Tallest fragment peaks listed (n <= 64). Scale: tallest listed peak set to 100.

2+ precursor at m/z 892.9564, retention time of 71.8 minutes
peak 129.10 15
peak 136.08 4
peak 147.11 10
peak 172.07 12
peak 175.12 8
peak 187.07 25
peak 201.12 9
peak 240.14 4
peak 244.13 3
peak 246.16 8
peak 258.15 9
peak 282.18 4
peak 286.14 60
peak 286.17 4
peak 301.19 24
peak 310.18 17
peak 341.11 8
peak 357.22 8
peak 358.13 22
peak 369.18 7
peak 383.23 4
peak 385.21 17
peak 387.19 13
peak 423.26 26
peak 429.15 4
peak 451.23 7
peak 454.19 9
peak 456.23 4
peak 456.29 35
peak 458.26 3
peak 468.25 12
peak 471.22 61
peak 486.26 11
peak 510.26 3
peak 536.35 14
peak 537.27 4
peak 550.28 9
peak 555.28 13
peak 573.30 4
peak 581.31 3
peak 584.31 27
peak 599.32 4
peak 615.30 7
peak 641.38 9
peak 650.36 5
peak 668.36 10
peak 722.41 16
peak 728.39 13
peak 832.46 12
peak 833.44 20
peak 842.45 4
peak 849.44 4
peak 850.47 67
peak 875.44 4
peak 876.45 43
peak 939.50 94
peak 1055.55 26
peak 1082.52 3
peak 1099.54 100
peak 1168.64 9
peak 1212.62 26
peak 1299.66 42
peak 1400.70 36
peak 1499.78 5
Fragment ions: 175.12 [y1], 246.16 [y2], 456.29 [y4], 641.38 [y6], 842.45 [y8], 939.50 [y9], 1099.54 [y10], 550.28 [y10++], 1212.62 [y11], 1299.66 [y12], 1400.70 [y13], 1499.78 [y14], 187.07 [b2], 286.14 [b3], 385.21 [b4], 486.26 [b5], 573.30 [b6], 1082.52 [y10-NH3], 468.25 [b5-H2O], 555.28 [b6-H2O], 668.36 [b7-H2O], 258.15 [a3], 357.22 [a4], 458.26 [a5], 172.07 [int. NG], 201.12 [int. VT], 282.18 [int. PIA]
First choice: GEVVTSIC(+57.02)PSNGQPIAR - almost certain
Calculated monoisotopic mass: 1783.8887 Da
Explained intensity: 52%
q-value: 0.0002
Source protein: aldehyde dehydrogenase (NAD(+)) (NEMVEDRAFT_v1g175287, A7SXC6)
Taxon: Nematostella vectensis
Observed mass: 1783.898 Da
Residues the ladder does not order: G1-E2, S10-N11, G12-Q13, P14-I15

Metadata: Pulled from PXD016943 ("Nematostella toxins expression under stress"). Sample from Nematostella vectensis. The study asks how abiotic stress affects venom (toxin) production in the sea anemone Nematostella vectensis from populations along a latitudinal cline. For proteomics, female polyps from a Massachusetts and a North Carolina population were exposed to a combined stress (heat, salinity, UV) or kept at control conditions, and their proteomes were compared by label-free quantification, with control and stress samples run in pairs and technical triplicates. Experimental condition: material: whole polyps (3 females pooled); strain: North Carolina population; treatment: control (20 °C, normal conditions). Proteins were proteolysed with trypsin. Instrument: Q Exactive; fragmentation: HCD.